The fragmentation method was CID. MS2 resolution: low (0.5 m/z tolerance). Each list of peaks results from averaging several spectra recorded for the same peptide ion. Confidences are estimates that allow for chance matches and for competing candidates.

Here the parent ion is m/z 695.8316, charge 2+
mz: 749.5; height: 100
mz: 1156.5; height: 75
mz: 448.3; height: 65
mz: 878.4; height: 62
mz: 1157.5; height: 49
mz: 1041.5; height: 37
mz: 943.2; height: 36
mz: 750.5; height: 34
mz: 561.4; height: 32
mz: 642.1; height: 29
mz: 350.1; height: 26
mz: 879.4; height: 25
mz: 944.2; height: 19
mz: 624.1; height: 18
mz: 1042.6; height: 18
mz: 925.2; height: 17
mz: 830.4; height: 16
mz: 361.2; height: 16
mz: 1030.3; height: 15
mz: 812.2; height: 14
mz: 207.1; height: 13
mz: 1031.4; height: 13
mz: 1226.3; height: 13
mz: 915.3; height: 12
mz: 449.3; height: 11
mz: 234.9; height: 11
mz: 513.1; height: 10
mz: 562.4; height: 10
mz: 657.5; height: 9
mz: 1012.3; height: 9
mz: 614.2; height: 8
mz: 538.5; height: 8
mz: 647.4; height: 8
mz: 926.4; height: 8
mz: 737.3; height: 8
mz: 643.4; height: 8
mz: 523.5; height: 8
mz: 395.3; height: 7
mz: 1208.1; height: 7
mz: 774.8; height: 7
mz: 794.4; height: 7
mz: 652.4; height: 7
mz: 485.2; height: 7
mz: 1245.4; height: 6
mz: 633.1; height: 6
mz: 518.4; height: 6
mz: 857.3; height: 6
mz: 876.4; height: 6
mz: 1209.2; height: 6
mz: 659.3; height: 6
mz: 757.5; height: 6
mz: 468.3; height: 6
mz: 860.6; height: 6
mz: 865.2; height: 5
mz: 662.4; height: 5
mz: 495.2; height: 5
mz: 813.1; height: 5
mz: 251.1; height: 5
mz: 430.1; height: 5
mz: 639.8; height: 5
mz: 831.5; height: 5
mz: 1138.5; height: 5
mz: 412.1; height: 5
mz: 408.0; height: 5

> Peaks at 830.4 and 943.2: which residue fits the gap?
Delta = 112.8; match: leucine or isoleucine (L/I) (residue mass 113.1).

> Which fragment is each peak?
a2 = 207.1 | b2 = 234.9 | b3 = 350.1 | y3 = 361.2 | y4-H2O = 430.1 | y4 = 448.3 | y4 13C = 449.3 | a4 = 485.2 | b4-H2O = 495.2 | b4 = 513.1 | y5 = 561.4 | y5 13C = 562.4 | a5 = 614.2 | b5-H2O = 624.1 | b5 = 642.1 | y11++ = 652.4 | y7 = 749.5 | y7 13C = 750.5 | b7-H2O = 812.2 | b7-H2O 13C = 813.1 | b7 = 830.4 | b7 13C = 831.5 | y8 = 878.4 | y8 13C = 879.4 | a8 = 915.3 | b8-H2O = 925.2 | b8 = 943.2 | b8 13C = 944.2 | b9-H2O = 1012.3 | b9 = 1030.3 | b9 13C = 1031.4 | y9 = 1041.5 | y9 13C = 1042.6 | y10-H2O = 1138.5 | y10 = 1156.5 | y10 13C = 1157.5

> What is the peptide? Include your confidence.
{"SFDYEGMLSTIK": 0.99}

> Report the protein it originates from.
Aspartate aminotransferase, cytoplasmic (aat2, O42652), residues 164 to 175.

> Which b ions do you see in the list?
b2, b3, b4, b5, b7, b8 and b9.